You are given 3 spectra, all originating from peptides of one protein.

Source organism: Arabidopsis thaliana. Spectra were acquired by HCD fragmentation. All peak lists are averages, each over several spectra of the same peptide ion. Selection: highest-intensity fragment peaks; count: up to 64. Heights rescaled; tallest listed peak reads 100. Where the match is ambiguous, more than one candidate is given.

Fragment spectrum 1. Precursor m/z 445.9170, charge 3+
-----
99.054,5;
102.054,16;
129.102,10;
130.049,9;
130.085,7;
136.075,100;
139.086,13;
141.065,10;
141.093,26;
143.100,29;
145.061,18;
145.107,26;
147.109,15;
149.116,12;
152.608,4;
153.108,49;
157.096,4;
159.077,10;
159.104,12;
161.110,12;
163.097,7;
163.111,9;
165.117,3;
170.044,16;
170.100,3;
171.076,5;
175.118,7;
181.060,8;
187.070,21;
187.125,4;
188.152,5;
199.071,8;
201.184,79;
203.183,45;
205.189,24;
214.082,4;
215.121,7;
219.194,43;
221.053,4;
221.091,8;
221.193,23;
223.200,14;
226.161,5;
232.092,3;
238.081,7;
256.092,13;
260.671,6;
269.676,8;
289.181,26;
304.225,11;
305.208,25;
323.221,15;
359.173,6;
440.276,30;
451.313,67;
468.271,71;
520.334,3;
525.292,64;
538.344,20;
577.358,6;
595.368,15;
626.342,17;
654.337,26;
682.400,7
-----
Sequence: [iTRAQ8plex]-YGESGSK[iTRAQ8plex]
Assignment confidence: 99%
Peak assignments:
451.31	y1
226.16	y1^2
538.34	y2
269.68	y2^2
595.37	y3
682.40	y4
468.27	b1
525.29	b2
654.34	b3
520.33	y2-18
260.67	y2-18^2
577.36	y3-18
289.18	y3-18^2
440.28	a1
626.34	a3
214.08	int. SGS-18
232.09	int. SGS
102.05	Imm-E
136.08	Imm-Y
305.21	cleaved tag

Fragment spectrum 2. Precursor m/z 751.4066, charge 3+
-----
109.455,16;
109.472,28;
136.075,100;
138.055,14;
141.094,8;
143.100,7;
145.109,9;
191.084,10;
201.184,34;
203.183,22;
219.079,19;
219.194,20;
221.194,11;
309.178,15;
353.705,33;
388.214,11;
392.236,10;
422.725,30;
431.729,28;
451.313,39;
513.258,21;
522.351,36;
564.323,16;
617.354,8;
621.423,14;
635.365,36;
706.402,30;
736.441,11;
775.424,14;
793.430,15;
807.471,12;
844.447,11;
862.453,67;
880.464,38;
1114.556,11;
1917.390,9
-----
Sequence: [iTRAQ8plex]-SATAASSYAM[Oxidation]ALADVAK[iTRAQ8plex]
Assignment confidence: 99%
Peak assignments:
451.31	y1
522.35	y2
621.42	y3
736.44	y4
807.47	y5
392.24	b1
564.32	b3
635.37	b4
706.40	b5
793.43	b6
880.46	b7
1114.56	b9
617.35	b4-18
775.42	b6-18
862.45	b7-18
191.08	int. AM[Oxidation]-28
219.08	int. AM[Oxidation]
136.08	Imm-Y

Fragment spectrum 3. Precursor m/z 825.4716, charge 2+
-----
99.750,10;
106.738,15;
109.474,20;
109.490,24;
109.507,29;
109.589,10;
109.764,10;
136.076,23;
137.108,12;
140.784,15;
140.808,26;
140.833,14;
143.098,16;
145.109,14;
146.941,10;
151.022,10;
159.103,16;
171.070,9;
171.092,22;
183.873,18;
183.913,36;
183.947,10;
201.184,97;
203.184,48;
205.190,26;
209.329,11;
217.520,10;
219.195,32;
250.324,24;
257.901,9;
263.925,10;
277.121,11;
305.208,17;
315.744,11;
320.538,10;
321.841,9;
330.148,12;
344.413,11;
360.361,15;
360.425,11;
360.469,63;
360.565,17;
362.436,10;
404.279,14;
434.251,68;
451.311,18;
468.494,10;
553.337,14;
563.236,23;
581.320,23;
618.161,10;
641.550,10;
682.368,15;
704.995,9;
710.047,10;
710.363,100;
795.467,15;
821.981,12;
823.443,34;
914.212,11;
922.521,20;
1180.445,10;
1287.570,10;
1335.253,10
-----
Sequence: [iTRAQ8plex]-EFELVYNK[iTRAQ8plex]
Assignment confidence: 99%
Peak assignments:
451.31	y1
434.25	b1
581.32	b2
710.36	b3
823.44	b4
922.52	b5
682.37	a3
136.08	Imm-Y
305.21	cleaved tag

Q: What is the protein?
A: ATP synthase subunit delta, chloroplastic (ATPD, Q9SSS9).

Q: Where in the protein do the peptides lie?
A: SATAASSYAMALADVAK (48-64), EFELVYNK (141-148), YGESGSK (202-208).

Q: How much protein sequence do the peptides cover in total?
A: Residues covered: 32; residues in the protein: 234; coverage: 14%.